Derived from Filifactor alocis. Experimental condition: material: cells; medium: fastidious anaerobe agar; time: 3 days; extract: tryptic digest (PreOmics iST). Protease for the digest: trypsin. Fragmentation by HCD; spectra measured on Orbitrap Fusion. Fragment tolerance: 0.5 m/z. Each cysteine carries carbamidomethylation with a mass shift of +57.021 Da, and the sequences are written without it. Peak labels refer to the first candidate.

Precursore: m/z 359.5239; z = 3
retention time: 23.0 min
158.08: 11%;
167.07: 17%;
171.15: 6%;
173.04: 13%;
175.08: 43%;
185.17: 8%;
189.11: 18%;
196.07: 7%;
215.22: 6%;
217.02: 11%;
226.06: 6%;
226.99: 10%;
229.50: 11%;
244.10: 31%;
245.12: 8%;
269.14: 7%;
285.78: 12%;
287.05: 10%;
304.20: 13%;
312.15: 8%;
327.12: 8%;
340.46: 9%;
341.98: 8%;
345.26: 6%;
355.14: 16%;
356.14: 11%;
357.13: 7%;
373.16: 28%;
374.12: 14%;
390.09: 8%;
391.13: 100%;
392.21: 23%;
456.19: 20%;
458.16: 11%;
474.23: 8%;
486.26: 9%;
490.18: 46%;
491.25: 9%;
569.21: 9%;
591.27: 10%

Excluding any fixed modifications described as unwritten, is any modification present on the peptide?
No, none to report.

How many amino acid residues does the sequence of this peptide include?
Its length is 9 residues.

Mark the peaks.
y1 175.08
y2 304.20
y3 391.13
y3++ 196.07
y4 490.18
y5 591.27
b2 244.10
b3 373.16
b4 486.26
y1-NH3 158.08
b2-H2O 226.06
b3-H2O 355.14
a3 345.26
y3 M+1 392.21
y4 M+1 491.25

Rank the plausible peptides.
KDEITVSER (near certain)